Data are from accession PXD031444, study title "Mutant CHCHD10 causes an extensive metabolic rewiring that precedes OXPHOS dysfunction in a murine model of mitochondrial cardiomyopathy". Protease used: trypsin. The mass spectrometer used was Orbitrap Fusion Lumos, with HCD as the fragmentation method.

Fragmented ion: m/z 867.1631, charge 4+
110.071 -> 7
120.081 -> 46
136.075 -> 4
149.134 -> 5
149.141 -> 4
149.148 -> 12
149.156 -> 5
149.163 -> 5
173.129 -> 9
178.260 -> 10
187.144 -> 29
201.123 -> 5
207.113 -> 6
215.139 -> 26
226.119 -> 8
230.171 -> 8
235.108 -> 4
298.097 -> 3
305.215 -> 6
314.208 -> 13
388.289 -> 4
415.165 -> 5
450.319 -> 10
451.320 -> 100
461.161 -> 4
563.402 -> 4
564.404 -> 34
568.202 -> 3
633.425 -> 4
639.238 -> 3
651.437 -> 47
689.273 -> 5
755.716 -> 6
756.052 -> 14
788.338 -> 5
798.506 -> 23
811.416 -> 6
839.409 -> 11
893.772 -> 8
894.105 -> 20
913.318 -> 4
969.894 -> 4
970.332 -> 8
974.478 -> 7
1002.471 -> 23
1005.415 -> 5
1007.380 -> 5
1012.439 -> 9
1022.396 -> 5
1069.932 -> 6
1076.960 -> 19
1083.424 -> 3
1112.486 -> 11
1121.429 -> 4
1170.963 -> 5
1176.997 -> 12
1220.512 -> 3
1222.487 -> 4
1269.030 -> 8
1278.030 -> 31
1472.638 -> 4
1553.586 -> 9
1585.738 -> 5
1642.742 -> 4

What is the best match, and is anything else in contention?
#1 TLVLDC(cam)HYPEDEIGHEDEAESDIFSIK(tmtpro) - almost certain, 99%

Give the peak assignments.
110.071  imm. H
120.081  imm. F
136.075  imm. Y
173.129  internal SI-CO
187.144  a2+
201.123  internal SI
207.113  internal FS-CO
215.139  b2+
235.108  internal FS
298.097  internal C(cam)H
305.215  intact tag
314.208  b3+
451.320  y1+
461.161  internal C(cam)HY
564.404  y2+
633.425  y3-H2O+
651.437  y3+
798.506  y4+
811.416  a7+
839.409  b7+
974.478  a8+
1002.471  b8+
1012.439  b17++
1076.960  b18++
1112.486  b19++
1176.997  b20++
1220.512  b21++
1269.030  b22-H2O++
1278.030  b22++
1472.638  b12+
1642.742  b14+